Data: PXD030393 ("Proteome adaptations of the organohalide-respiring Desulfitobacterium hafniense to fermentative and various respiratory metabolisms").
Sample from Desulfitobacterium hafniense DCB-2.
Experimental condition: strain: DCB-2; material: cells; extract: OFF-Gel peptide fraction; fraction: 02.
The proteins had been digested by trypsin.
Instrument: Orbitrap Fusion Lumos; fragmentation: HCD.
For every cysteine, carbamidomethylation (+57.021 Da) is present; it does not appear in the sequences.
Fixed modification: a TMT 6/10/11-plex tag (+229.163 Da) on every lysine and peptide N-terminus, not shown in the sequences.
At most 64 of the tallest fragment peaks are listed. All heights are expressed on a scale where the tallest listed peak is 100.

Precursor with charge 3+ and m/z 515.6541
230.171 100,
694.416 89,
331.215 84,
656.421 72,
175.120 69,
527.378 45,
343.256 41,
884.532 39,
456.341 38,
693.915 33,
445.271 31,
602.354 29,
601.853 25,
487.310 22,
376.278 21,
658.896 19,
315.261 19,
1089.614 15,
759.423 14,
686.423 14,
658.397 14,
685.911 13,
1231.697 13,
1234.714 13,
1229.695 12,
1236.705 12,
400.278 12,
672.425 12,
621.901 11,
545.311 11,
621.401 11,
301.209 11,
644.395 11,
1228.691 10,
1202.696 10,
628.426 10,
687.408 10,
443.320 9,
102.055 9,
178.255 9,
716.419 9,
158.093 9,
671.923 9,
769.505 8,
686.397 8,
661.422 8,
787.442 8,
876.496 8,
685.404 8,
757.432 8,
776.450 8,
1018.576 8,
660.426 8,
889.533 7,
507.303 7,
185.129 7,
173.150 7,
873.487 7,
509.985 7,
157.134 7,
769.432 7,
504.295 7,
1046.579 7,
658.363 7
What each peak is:
ion	m/z
imm(E)	102.06
internal-LA-CO	157.13
y1-NH3	158.09
y1	175.12
internal-LA	185.13
intact tag	230.17
a1	315.26
y3++	331.22
b1	343.26
y5++	445.27
b2	456.34
internal-KE	487.31
b3	527.38
y7++	545.31
y8++	601.85
y8++ iso1	602.35
b7++	621.40
b7++ iso1	621.90
a4	628.43
y3-NH3	644.40
b4	656.42
y3	661.42
y4-NH3	759.42
b5	769.51
y4	776.45
b6	884.53
y5	889.53
y6	1018.58
y7	1089.61
y8	1202.70
Best match: LLAEIDKER (very strong)
Mods: only the fixed ones; Theoretical neutral mass: 1543.9339 Da; Intensity explained: 64%; Bond coverage: 8 of 8; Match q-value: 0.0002; Protein match: Methylenetetrahydrofolate reductase (Dhaf_0077, B8FY41); Residues: 252-260; Taxon: Desulfitobacterium hafniense; Measured neutral mass: 1543.940 Da; Residues the ladder does not order: none